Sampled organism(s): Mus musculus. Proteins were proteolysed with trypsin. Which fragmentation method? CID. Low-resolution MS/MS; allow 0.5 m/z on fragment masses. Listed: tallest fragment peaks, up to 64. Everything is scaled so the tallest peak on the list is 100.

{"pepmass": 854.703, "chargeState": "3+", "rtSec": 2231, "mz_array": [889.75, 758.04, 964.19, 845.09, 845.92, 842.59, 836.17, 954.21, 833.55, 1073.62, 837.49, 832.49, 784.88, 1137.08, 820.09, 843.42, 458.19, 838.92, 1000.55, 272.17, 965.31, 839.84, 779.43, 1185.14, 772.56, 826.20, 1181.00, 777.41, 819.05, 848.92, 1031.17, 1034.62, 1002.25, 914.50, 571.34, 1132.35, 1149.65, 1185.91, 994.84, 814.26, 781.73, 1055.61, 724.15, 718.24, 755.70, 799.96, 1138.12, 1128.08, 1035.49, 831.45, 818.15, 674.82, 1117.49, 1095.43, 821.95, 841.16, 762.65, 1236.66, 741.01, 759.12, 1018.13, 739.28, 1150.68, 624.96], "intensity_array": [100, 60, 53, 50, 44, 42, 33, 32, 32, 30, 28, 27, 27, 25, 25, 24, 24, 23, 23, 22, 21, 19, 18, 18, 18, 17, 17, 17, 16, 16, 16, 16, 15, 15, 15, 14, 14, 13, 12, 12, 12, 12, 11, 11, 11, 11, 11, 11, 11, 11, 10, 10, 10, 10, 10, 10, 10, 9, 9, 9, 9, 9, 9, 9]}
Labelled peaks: y2 +PR 272.17, y4 +SV 458.19, y5 +L 571.34, y6 +F 718.24, y7 +N 832.49, y9 +DS 1034.62, y10 +D 1149.65, y11 +S 1236.66, y18²⁺ 1031.17, y19²⁺ +Q 1095.43, y21²⁺ +GD 1181.00, b21-H2O²⁺ 1137.08, prec-H2O³⁺ 848.92, y9 iso1 1035.49, y10 iso1 1150.68
ID: NSGDQDDKYDSTSDDSNFLSVPR
Confidence: confident
Intensity explained: 19%
Cleavages seen: 11 of 22
Protein's organism: Mus musculus
Precursor neutral mass: 2561.087 Da